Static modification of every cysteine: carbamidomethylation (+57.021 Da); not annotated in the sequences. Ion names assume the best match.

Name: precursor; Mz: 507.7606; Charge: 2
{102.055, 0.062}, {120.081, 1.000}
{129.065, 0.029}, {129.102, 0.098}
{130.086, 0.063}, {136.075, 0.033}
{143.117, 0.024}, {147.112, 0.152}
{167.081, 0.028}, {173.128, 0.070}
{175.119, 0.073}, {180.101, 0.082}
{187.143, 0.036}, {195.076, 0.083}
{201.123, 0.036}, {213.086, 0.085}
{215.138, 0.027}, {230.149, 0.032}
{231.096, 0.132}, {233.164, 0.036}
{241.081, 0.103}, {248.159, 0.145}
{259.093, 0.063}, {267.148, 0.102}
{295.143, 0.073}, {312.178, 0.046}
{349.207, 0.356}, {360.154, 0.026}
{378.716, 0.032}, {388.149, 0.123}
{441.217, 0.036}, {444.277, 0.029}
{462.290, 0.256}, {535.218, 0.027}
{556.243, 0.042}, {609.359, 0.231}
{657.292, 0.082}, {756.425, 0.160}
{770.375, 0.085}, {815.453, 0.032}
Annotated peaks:
ion	m/z
a1	102.055
imm. F	120.081
y1-H2O	129.102
y1-NH3	130.086
y1	147.112
internal-IT-CO	187.143
internal-IT	215.138
y2-H2O	230.149
a2	231.096
b2-H2O	241.081
y2	248.159
b2	259.093
internal-FF-CO	267.148
internal-FF	295.143
y3	349.207
y6++	378.716
b3-H2O	388.149
y4-H2O	444.277
y4	462.290
b4-H2O	535.218
y5	609.359
y6	756.425
Best match: EEFFITTK - high
PTMs: none; Theoretical neutral mass: 1013.5070 Da; Precursor error: -0.3 ppm; Share of listed intensity explained: 78%; Bond coverage: 6 of 7; Precursor neutral mass: 1013.507 Da; Order not shown by the fragments: none

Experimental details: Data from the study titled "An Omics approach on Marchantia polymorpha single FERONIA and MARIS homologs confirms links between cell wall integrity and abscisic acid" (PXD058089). The sample was obtained from Marchantia polymorpha. Experimental condition: run type: fraction series; material: thallus with rhizoids; pooled conditions: Tak-1, Tak-2, Mpfer-1, Mpmri-1; extract: strong cation exchange fractionation; fraction: SCX fraction 6. Protein cleavage by trypsin. Instrument and fragmentation method: Q Exactive Plus, HCD.